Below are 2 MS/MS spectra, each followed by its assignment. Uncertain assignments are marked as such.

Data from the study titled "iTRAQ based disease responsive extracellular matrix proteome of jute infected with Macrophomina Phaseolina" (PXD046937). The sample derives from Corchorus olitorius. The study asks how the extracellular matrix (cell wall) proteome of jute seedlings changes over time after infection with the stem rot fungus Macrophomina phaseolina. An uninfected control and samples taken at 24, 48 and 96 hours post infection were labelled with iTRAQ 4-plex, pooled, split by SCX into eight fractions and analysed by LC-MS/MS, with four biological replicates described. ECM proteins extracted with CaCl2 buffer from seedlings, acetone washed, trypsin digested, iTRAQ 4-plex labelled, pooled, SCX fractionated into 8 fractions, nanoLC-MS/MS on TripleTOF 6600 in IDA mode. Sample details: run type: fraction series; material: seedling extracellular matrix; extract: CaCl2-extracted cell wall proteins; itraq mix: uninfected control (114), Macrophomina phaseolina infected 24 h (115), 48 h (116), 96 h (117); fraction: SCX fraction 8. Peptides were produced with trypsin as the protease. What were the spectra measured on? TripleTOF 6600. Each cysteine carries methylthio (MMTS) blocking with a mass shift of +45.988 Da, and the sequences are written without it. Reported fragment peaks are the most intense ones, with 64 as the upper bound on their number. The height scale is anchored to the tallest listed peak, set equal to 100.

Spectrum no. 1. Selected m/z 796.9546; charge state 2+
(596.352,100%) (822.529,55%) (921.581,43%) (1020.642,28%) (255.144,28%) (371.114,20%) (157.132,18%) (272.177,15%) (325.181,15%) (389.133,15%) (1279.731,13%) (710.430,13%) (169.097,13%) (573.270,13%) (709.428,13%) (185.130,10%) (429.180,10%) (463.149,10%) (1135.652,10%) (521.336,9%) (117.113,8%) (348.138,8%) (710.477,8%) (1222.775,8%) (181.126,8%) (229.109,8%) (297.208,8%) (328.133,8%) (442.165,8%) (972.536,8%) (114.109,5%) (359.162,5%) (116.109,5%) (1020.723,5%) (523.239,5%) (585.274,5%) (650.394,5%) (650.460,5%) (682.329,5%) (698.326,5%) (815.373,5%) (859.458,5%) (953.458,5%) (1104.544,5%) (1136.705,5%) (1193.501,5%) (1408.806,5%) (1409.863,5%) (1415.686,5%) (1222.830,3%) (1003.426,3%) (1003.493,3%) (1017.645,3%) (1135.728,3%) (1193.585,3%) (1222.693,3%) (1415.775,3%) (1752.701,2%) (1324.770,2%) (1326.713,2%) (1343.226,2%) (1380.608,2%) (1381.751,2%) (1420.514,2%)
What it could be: {"ALEGSDVVIIPAGVPR": "99%"}
Explained intensity: 59% | Bonds covered: 10 of 15 | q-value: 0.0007 | Taxon: Corchorus olitorius
Assignments:
  157.132 a(2)
  169.097 int(PA)
  185.130 b(2)
  255.144 y(2)-NH3
  272.177 y(2)
  359.162 int(GSDV)
  389.133 int(EGSD)
  573.270 b(6)
  596.352 y(6)
  709.428 y(7)
  822.529 y(8)
  921.581 y(9)
  1020.642 y(10)
  1135.652 y(11)
  1222.693 b(13)
  1279.731 y(13)
  1408.806 y(14)

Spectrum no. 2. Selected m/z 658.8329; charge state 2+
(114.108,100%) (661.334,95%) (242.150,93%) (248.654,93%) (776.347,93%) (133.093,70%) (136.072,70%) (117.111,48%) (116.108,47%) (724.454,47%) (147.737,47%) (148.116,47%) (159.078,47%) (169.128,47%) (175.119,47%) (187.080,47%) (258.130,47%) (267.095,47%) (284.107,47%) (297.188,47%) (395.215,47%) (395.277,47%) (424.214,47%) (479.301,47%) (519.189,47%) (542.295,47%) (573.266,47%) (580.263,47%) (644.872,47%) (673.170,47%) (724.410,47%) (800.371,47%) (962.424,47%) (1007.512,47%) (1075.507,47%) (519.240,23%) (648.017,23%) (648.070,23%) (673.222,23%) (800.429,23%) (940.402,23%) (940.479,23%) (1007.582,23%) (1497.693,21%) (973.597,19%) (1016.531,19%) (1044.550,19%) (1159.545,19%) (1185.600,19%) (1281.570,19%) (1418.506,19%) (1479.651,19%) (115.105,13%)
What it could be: {"LQIWDTAGQER": "45%", "LQLWDTAGQER": "45%"}
Assignments, assuming the first:
  175.119 y(1)
  242.150 b(2)
  661.334 y(6)
  776.347 y(7)
  962.424 y(8)
  1075.507 y(9)